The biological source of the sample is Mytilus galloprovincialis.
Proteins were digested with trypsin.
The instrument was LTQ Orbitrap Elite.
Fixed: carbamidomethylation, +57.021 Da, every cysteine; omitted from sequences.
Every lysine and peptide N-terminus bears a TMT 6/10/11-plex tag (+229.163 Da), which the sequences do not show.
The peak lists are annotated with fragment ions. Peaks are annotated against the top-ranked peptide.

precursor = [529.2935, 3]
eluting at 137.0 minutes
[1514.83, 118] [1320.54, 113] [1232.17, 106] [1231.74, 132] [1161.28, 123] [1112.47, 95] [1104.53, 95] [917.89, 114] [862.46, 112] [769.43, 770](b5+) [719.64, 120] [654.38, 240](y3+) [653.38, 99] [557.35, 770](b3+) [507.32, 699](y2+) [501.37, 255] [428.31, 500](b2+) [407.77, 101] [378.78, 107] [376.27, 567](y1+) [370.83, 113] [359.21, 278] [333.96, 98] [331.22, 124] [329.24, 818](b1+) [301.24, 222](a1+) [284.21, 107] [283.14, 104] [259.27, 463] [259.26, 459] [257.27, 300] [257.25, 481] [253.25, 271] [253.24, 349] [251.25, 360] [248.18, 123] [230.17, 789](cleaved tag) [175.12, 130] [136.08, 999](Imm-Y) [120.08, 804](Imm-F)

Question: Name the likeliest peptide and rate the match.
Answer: VVEPDYFMK [very strong]

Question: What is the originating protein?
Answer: VWFD domain-containing protein (MGAL_10B075027, A0A8B6DL53), residues 1245 to 1253.

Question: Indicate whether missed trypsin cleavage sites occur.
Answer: Missed cleavages: none.